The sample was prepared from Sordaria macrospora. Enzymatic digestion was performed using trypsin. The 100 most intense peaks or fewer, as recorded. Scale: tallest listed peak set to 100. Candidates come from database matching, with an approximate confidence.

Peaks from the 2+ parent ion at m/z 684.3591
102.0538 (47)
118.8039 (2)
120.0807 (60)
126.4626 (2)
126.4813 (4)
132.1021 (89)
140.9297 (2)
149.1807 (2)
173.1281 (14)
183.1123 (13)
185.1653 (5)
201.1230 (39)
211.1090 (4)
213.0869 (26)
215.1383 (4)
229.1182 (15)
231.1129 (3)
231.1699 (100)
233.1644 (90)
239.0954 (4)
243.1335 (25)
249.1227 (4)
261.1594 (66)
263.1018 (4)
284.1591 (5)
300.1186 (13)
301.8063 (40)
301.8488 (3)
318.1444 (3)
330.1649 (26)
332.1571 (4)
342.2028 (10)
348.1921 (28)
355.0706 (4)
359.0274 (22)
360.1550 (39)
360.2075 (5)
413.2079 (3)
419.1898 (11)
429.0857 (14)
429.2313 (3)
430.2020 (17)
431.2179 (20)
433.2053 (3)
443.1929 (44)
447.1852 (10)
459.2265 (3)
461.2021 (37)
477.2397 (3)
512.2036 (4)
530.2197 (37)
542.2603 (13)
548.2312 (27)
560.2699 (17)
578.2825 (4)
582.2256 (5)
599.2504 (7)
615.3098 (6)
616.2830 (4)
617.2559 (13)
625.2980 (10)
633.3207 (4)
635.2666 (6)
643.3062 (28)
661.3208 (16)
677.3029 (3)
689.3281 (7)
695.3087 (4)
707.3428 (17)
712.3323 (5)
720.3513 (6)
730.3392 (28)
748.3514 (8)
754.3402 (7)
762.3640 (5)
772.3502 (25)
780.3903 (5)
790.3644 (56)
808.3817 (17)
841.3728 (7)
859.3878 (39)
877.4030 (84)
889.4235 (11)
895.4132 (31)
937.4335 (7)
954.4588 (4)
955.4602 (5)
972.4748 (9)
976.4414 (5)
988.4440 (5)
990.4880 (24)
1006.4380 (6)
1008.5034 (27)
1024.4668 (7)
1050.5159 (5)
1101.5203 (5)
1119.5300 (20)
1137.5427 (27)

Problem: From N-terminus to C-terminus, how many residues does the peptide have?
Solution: 12 amino acid residues.

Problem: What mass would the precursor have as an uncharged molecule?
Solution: With 1.00728 as the proton mass, (m/z − 1.00728) × 2 = 1366.704 Da.

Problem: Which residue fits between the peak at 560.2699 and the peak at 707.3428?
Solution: Delta = 147.0729; match: phenylalanine (F) (residue mass 147.0684).

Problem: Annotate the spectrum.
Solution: y1 = 132.1021; y2 = 231.1699; y3 = 360.2075; b2 = 261.1594; b3 = 348.1921; b5 = 560.2699; b6 = 707.3428; b7 = 808.3817; b8 = 895.4132; b9 = 1008.5034; b10 = 1137.5427; y3-H2O = 342.2028; b5-H2O = 542.2603; b6-H2O = 689.3281; b7-H2O = 790.3644; b8-H2O = 877.4030; b9-H2O = 990.4880; b10-H2O = 1119.5300; a2 = 233.1644; a7 = 780.3903; int LS-CO = 173.1281; int LS-H2O = 183.1123; int LS = 201.1230; int EV-H2O = 211.1090; int PD = 213.0869; int LE-CO = 215.1383; int EV = 229.1182; int FT-H2O = 231.1129; int LE = 243.1335; int FT = 249.1227; int DF = 263.1018; int SPD = 300.1186; int SLE = 330.1649; int PDF = 360.1550; int SLEV = 429.2313; int SPDF = 447.1852; int PDFT = 461.2021; int PDFTS = 548.2312; int PDFTSL = 661.3208; immonium E = 102.0538; immonium F = 120.0807

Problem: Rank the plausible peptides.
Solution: FLSPDFTSLEVL
Estimated probability: 99%